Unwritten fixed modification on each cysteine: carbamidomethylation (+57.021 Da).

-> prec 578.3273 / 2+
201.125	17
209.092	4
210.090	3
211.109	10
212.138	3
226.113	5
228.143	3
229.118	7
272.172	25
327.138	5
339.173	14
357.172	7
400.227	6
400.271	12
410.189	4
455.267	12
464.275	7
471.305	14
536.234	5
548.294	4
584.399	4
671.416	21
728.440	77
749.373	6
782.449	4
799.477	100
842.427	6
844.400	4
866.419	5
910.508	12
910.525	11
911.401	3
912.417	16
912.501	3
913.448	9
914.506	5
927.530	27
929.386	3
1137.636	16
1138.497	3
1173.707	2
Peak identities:
mz,ion
272.172,y2
400.271,y3
471.305,y4
584.399,y5
671.416,y6
728.440,y7
799.477,y8
927.530,y9
464.275,y9++
229.118,b2
357.172,b3
782.449,y8-NH3
910.508,y9-NH3
455.267,y9-H2O++
211.109,b2-H2O
339.173,b3-H2O
201.125,a2
Putative peptide: EVQAGSLAKPR [near certain]
PTMs: none; Molecular formula: C49H86N16O16; Precursor mass error: -0.6 ppm; Cleavages seen: 8 of 10; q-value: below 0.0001; Order not fixed by the main ion series: E1-V2, P10-R11

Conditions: Source organism: Oncorhynchus mykiss. Sample details: material: posterior intestinal mucosa; treatment: Yersinia ruckeri biotype 1 (CSF007-82) bath exposure; time: 3 days post exposure; extract: FASP tryptic digest. Protease: trypsin. Note that the instrument was TripleTOF 5600.